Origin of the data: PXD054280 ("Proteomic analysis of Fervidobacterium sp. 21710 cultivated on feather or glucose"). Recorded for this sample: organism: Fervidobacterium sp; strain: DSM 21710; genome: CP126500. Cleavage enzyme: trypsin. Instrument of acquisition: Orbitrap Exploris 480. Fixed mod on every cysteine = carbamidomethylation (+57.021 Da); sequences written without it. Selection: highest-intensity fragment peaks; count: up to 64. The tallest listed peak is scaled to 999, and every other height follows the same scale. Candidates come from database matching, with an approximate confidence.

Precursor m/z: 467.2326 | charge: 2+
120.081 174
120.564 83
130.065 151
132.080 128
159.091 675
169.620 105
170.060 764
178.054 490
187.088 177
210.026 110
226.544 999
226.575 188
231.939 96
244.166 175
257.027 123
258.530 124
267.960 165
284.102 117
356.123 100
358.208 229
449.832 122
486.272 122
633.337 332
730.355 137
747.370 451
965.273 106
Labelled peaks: 244.166 y2 +PK | 358.208 y4 +GG | 486.272 y5 +Q | 633.337 y6 +F | 747.370 y7 +N | 730.355 y7-NH3 | 284.102 b2-NH3 | 120.081 Imm-F | 159.091 Imm-W
Candidates: {"WNFQGGPK": "near certain"}
Calculated mass: 932.4505 Da; Precursor mass error: +0.2 ppm; Bonds covered: 5 of 7; From protein: Large ribosomal subunit protein uL3 (rplC, A0A832MVQ5); Neutral mass: 932.451 Da; Residues the ladder does not order: P7-K8